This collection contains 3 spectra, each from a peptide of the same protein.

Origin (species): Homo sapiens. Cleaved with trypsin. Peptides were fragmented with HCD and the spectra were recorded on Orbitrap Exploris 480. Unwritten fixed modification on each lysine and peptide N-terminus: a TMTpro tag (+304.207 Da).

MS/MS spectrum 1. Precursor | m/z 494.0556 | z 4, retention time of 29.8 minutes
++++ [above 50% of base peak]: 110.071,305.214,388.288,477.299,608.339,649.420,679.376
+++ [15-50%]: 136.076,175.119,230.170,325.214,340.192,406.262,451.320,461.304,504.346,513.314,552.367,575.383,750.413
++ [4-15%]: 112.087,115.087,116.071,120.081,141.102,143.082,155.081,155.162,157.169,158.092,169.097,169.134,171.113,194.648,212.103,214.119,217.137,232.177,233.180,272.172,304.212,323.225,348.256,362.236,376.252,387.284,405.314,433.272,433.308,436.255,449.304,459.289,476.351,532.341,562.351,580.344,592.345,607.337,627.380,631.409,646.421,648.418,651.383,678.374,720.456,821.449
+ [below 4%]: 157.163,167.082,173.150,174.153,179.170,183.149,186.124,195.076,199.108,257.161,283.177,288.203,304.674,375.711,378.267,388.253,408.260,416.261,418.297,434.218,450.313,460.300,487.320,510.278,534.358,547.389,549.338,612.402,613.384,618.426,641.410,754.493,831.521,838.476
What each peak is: {"internal-AAA": 214.119, "whole tag": 305.214, "y3 2+": 325.214, "a1": 378.267, "b1": 406.262, "y1-H2O": 433.308, "a2": 449.304, "y1": 451.320, "b2-H2O": 459.289, "b2": 477.299, "y2-H2O": 534.358, "y2": 552.367, "internal-AAK": 575.383, "a3": 580.344, "b3": 608.339, "y6 2+": 612.402, "b7 2+": 627.380, "y3-H2O": 631.409, "internal-AAAK": 646.421, "y3": 649.420, "a4": 651.383, "b4": 679.376, "y4": 720.456, "b5": 750.413, "b6": 821.449}
Rank 1: TAMAAAKAPTK (secure, 99%)

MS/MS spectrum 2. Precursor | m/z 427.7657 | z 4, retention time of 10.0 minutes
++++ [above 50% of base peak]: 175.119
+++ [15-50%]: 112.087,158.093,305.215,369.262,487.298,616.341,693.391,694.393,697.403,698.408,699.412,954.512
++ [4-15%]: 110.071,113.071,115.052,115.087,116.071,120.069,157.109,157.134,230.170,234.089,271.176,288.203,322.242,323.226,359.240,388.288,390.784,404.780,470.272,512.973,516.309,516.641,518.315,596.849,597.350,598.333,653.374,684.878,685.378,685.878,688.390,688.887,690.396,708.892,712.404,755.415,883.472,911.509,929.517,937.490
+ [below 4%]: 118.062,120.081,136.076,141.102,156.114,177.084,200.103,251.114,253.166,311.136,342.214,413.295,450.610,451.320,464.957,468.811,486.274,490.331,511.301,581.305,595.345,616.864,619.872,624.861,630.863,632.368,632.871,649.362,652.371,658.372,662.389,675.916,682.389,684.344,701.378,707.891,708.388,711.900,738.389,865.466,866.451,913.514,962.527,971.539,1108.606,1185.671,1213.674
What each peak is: {"immonium R-NH3": 112.087, "y1-H2O": 157.109, "y1-NH3": 158.093, "y1": 175.119, "y2-NH3": 271.176, "y2": 288.203, "whole tag": 305.215, "y3-NH3": 342.214, "y3": 359.240, "b1 2+": 369.262, "b2 2+": 404.780, "b6 3+": 450.610, "b3 2+": 468.811, "y4-NH3": 470.272, "y8 2+": 486.274, "y4": 487.298, "y5-H2O": 598.333, "y5": 616.341, "y6-NH3": 755.415, "y7-NH3": 883.472, "y8-NH3": 954.512, "y8": 971.539}
Rank 1: KAQREQAIR (secure, 99%)

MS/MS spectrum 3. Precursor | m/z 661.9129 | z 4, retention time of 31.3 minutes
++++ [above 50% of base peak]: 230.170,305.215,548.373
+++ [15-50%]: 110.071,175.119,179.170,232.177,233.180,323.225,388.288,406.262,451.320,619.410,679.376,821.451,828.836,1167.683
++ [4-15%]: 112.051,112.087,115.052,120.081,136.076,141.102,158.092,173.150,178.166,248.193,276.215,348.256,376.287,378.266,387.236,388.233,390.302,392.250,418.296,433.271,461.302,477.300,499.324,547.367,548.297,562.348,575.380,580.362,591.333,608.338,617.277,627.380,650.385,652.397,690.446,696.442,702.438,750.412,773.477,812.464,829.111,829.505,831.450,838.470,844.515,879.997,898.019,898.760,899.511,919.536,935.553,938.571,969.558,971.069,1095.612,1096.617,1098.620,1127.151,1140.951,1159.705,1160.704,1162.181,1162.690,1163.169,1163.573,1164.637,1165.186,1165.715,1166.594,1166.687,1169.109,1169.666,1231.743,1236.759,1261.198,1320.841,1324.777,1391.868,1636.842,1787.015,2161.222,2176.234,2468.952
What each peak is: {"whole tag": 305.215, "a1": 378.266, "b1": 406.262, "y1": 451.320, "b2": 477.300, "y2": 548.373, "internal-AAK": 575.380, "b3": 608.338, "y3": 619.410, "b7 2+": 627.380, "b11 3+": 652.397, "b4": 679.376, "y4": 690.446, "y8 2+": 696.442, "b5": 750.412, "b6": 821.451, "y7": 1320.841, "b8": 1324.777}
Rank 1: TAMAAAKAPTKAAPK (secure, 99%)

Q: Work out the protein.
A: Large ribosomal subunit protein eL24 (RPL24, P83731).

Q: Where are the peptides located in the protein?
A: KAQREQAIR (102-110), TAMAAAKAPTK (125-135), TAMAAAKAPTKAAPK (125-139).

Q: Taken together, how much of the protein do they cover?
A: They cover 15% of the protein, 24 of its 157 residues.